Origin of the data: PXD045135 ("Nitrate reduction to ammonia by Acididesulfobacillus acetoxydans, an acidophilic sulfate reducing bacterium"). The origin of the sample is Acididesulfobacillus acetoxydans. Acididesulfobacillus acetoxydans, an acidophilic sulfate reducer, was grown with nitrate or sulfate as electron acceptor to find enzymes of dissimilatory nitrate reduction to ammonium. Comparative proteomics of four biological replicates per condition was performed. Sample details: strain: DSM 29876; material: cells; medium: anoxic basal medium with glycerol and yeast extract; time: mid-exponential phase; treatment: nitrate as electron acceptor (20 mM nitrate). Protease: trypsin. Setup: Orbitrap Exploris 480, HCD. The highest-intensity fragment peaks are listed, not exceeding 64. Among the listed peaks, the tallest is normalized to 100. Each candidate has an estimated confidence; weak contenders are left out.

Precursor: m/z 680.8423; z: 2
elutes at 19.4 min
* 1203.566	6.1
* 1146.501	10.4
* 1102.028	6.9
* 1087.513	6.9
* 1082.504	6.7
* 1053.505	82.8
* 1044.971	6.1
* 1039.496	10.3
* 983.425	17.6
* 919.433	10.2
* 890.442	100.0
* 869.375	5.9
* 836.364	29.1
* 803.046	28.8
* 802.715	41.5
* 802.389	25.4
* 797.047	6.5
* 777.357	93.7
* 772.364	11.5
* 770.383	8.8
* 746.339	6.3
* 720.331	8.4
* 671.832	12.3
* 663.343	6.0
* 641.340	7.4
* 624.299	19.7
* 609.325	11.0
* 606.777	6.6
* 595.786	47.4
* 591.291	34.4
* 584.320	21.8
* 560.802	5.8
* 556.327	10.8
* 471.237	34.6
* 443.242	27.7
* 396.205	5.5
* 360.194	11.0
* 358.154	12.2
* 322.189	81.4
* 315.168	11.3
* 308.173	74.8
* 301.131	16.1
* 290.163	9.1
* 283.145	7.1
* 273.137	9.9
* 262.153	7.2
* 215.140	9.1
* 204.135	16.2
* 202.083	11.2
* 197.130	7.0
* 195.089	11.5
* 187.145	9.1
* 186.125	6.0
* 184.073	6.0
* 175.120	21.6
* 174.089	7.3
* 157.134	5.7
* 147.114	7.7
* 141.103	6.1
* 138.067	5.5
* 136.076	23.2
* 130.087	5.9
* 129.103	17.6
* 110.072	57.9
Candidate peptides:
  LGHYLGEGPDFR, 99%
Monoisotopic mass: 1359.6571 Da
Backbone bonds with an ion: 9 of 11
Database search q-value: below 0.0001
Protein: Bifunctional NAD(P)H-hydrate repair enzyme (nnrE, A0A8S0Y2D9)
Precursor neutral mass: 1359.670 Da
Order not fixed by the main ion series: G8-D10
Ion assignments: 110.072 [imm. H] | 136.076 [imm. Y] | 175.120 [y1] | 195.089 [internal-GH] | 273.137 [internal-HY-CO] | 290.163 [b3-H2O] | 301.131 [internal-HY] | 308.173 [b3] | 322.189 [y2] | 358.154 [internal-GHY] | 443.242 [a4] | 471.237 [b4] | 556.327 [a5] | 584.320 [b5] | 591.291 [y5] | 595.786 [y10 2+] | 624.299 [y11 2+] | 641.340 [b6] | 671.832 [p-H2O 2+] | 720.331 [y6] | 770.383 [b7] | 777.357 [y7] | 890.442 [y8] | 1039.496 [b10] | 1053.505 [y9]